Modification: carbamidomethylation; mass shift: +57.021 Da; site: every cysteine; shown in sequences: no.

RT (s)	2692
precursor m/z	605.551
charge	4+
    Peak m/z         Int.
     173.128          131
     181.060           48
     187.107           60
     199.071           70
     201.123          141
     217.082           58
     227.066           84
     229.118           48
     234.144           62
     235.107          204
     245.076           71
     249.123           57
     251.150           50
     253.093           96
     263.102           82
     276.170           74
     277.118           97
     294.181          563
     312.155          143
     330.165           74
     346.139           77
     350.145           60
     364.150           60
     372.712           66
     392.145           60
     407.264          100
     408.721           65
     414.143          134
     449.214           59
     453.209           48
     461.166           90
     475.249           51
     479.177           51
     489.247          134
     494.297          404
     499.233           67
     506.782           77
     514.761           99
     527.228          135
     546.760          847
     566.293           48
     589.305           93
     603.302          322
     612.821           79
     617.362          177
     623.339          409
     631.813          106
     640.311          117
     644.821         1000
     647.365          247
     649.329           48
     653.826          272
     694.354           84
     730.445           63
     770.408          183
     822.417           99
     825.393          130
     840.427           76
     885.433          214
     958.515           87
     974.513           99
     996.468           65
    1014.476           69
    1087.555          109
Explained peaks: y2 +FK 294.181 | y3 +I 407.264 | y4 +S 494.297 | y5 +E 623.339 | y6 +F 770.408 | y7 +D 885.433 | y8 +E 1014.476 | b3 +M[Oxidation]EH 414.143 | b4 +L 527.228 | b5 +I 640.311 | b7 +SL 840.427 | b8^2 +H 489.247 | b9^2 +D 546.760 | b10^2 +L 603.302 | b11^2 +T 653.826 | b14^2 +VED 825.393 | y2-H2O 276.170 | y8-H2O 996.468 | y8-NH3^2 499.233 | b3-CH4SO 350.145 | b7-H2O 822.417 | b11-H2O^2 644.821 | b12-H2O^2 694.354 | internal-IS-CO 173.128 | internal-ES-H2O 199.071 | internal-IS 201.123 | internal-ES 217.082 | internal-ED-H2O 227.066 | internal-DL 229.118 | internal-DF-CO 235.107 | internal-ED 245.076 | internal-FE-CO 249.123 | internal-HL 251.150 | internal-HD 253.093 | internal-DF 263.102 | internal-FE 277.118 | internal-DLT-H2O 312.155 | internal-DLT 330.165 | internal-FES-H2O 346.139 | internal-FES 364.150 | internal-EDF 392.145 | internal-SLHD 453.209 | internal-DFES 479.177
Best hit: M[Oxidation]EHLISLHDLTVEDFESIFK 99%
Elemental formula: C109H167N25O35S | Intensity explained: 80% | Bonds covered: 15 of 19 | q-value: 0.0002 | Organism: Acetivibrio thermocellus | Precursor neutral mass: 2418.175 Da
Further peaks fit a co-eluting peptide: VFRPFPVDELAQALSK [z=3] - y2 234.144 | y6 617.362 | b5 647.365 | y7 730.445 | b8 958.515 | y9 974.513 | b9 1087.555

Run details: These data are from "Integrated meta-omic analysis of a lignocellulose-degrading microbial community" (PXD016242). The sample: organism: SEM1b microbial consortium (Ruminiclostridium thermocellum, Coprothermobacter proteolyticus, Methanothermobacter thermautotrophicus and others); material: cells from culture; medium: spruce cellulose medium; time: 18 h. Protease used: trypsin. The instrument in this experiment was Q Exactive; ions were fragmented by HCD.